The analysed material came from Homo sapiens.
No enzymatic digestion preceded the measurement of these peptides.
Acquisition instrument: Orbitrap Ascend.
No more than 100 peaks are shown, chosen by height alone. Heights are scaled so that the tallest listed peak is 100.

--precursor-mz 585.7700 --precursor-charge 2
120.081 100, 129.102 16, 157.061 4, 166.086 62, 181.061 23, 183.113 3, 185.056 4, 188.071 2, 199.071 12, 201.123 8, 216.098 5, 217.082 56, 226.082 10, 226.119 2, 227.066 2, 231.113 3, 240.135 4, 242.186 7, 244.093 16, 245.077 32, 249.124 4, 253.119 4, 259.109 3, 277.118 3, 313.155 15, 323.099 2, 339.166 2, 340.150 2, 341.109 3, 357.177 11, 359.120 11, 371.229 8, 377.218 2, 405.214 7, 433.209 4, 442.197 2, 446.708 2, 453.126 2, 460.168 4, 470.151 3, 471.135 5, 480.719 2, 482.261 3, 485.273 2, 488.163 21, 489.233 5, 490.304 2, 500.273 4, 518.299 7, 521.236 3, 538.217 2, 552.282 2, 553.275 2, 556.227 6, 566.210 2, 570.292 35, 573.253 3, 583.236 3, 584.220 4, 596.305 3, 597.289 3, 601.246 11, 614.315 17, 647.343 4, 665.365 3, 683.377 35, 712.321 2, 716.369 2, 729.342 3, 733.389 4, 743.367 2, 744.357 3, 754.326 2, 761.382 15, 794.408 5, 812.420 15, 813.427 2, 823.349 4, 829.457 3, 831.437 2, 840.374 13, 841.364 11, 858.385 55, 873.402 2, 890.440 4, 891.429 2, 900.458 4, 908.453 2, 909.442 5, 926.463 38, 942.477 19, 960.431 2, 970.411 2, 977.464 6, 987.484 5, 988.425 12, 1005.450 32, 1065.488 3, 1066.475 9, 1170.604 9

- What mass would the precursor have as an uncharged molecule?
  A neutral mass of 1169.525 Da follows from (m/z − 1.00728) × 2.

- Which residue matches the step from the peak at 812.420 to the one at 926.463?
  The step is 114.043; asparagine (N) has residue mass 114.043 and matches it.

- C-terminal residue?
  Phenylalanine, i.e. F.

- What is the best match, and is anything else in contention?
  DENELKEFF, confident

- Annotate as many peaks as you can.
  166.086 = y1, 313.155 = y2, 442.197 = y3, 570.292 = y4, 683.377 = y5, 812.420 = y6, 926.463 = y7, 245.077 = b2, 359.120 = b3, 488.163 = b4, 601.246 = b5, 729.342 = b6, 858.385 = b7, 1005.450 = b8, 552.282 = y4-H2O, 665.365 = y5-H2O, 794.408 = y6-H2O, 908.453 = y7-H2O, 909.442 = y7-NH3, 227.066 = b2-H2O, 341.109 = b3-H2O, 470.151 = b4-H2O, 471.135 = b4-NH3, 583.236 = b5-H2O, 712.321 = b6-NH3, 840.374 = b7-H2O, 841.364 = b7-NH3, 988.425 = b8-NH3, 217.082 = a2, 460.168 = a4, 573.253 = a5, 977.464 = a8, 216.098 = EN-CO internal, 226.082 = EN-H2O internal, 242.186 = LK internal, 244.093 = EN internal, 249.124 = EF-CO internal, 259.109 = EF-H2O internal, 277.118 = EF internal, 339.166 = NEL-H2O internal, 357.177 = NEL internal, 371.229 = ELK internal, 405.214 = KEF internal, 485.273 = NELK internal, 500.273 = ELKE internal, 518.299 = LKEF internal, 120.081 = F immonium, 813.427 = y6 M+1

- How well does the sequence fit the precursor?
  The expected m/z is 585.7693, making the error +1.2 ppm.